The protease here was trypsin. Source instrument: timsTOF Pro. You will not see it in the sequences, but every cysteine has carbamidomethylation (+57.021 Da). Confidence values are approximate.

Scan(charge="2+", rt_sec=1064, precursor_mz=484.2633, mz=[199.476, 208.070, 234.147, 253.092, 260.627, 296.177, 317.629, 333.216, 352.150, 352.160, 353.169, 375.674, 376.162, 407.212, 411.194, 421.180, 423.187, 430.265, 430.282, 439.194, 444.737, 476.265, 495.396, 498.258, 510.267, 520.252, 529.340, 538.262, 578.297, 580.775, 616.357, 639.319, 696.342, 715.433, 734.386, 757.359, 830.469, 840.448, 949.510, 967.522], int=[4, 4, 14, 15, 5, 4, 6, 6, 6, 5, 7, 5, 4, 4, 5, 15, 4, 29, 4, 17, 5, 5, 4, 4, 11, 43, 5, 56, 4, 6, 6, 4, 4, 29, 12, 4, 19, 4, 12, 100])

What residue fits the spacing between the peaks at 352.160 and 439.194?
Observed 87.034, residue mass 87.032, matched to serine (S).

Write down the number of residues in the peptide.
Residue count: 9.

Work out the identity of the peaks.
234.15 y2 | 253.09 b2 | 260.63 b5-H2O 2+ | 333.22 y3 | 352.16 b3 | 421.18 b4-H2O | 430.27 y4 | 439.19 b4 | 510.27 a5 | 520.25 b5-H2O | 529.34 y5 | 538.26 b5 | 616.36 y6 | 715.43 y7 | 734.39 b7 | 830.47 y8 | 967.52 parent

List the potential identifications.
HDVSVPVSK
Conf.: confident

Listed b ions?
b2, b3, b4, b5 and b7.